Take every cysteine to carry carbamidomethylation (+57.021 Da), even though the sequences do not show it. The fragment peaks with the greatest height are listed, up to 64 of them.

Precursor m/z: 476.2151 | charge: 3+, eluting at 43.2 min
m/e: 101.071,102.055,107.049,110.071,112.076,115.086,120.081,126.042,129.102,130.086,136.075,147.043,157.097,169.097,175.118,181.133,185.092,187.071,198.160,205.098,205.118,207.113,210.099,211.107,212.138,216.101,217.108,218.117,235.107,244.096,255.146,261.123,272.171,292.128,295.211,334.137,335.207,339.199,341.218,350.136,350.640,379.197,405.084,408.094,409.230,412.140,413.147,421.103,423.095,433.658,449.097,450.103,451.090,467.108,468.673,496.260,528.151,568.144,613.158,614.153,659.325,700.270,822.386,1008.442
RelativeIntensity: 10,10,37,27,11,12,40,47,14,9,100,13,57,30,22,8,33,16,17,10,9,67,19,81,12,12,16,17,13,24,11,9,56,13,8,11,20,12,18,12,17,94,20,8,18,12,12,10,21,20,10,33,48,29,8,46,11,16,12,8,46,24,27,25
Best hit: SPSFGEYYSHPR - probable
Modifications: none; Monoisotopic mass: 1425.6313 Da; Explained intensity: 37%; Bond coverage: 8 of 11; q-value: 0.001; Neutral mass: 1425.623 Da; Order not fixed by the main ion series: S1-P2, S3-F4, G5-E6
Explained peaks: 102.055 = imm E | 110.071 = imm H | 120.081 = imm F | 136.075 = imm Y | 157.097 = a2 | 175.118 = y1 | 185.092 = b2 | 205.118 = y3++ | 255.146 = y2-NH3 | 272.171 = y2 | 292.128 = SFG internal | 334.137 = FGE internal | 350.136 = GEY internal | 409.230 = y3 | 496.260 = y4 | 659.325 = y5 | 822.386 = y6 | 1008.442 = y8

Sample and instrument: Digest: trypsin. Instrument: Q Exactive HF (fragmentation by HCD).